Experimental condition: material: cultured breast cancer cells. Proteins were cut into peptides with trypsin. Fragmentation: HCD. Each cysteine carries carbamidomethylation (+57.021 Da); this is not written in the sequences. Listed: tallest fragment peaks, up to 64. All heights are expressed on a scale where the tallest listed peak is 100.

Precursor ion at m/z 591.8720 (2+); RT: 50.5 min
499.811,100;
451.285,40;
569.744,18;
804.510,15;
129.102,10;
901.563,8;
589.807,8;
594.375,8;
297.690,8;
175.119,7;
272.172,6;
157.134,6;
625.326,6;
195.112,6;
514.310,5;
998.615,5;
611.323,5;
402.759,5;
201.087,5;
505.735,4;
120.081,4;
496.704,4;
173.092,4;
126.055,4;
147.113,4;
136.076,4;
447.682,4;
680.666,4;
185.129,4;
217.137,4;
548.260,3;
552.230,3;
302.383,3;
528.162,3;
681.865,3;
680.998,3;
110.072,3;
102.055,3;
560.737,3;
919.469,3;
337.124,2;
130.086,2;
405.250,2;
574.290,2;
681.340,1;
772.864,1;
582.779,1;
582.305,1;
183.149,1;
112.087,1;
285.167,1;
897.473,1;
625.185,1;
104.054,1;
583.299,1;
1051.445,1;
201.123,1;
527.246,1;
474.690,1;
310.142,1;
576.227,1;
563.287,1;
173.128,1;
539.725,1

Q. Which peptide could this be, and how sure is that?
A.
1) AIPPPLPPKPR [99%]

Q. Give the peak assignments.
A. 175.119 (y1), 272.172 (y2), 594.375 (y5), 297.690 (y5++), 804.510 (y7), 402.759 (y7++), 901.563 (y8), 451.285 (y8++), 998.615 (y9), 499.811 (y9++), 185.129 (b2), 157.134 (a2), 195.112 (internal PP), 405.250 (internal IPPP), 112.087 (immonium R-NH3)